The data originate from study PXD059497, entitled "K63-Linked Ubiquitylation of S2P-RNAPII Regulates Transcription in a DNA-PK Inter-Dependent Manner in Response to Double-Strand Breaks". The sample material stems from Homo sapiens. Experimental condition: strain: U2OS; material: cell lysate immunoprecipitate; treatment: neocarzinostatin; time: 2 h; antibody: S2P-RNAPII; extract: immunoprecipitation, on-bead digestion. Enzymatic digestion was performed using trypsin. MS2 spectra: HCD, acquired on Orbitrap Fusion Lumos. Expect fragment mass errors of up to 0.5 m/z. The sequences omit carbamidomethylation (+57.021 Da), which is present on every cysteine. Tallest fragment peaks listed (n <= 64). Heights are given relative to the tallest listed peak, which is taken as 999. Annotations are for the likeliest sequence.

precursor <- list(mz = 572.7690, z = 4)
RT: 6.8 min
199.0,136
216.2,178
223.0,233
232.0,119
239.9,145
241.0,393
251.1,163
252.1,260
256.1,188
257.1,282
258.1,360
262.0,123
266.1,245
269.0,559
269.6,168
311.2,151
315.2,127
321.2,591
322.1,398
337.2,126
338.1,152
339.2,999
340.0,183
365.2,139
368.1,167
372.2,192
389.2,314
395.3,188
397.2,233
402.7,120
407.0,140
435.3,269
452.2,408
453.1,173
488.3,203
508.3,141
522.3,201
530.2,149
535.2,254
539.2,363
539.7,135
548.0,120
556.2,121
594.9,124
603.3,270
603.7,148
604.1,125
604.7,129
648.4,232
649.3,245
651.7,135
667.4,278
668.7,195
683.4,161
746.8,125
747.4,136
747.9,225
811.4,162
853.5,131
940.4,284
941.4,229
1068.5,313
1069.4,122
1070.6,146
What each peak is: 339.2 b3; 321.2 b3-H2O; 452.2 b4; 539.2 b5; 389.2 y3; 1068.5 y8; 940.4 y7; 667.4 b6; 603.3 y9 2+; 435.3 b4-NH3; 649.3 b6-H2O; 648.4 y5; 488.3 y4; 522.3 b5-NH3; 372.2 y3-NH3; 811.4 y6; 311.2 a3; 853.5 b8; 1069.4 y8 iso1
Putative peptide: SNHISQEGVMHKEYCVNQK
How sure: secure
Molecular formula: C95H150N30O32S2; Calculated mass: 2287.0474 Da; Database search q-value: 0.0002; From protein: Ubiquitin carboxyl-terminal hydrolase 16 (USP16, Q9Y5T5); Location: 495-513; Protein's organism: Homo sapiens; Measured neutral mass: 2287.047 Da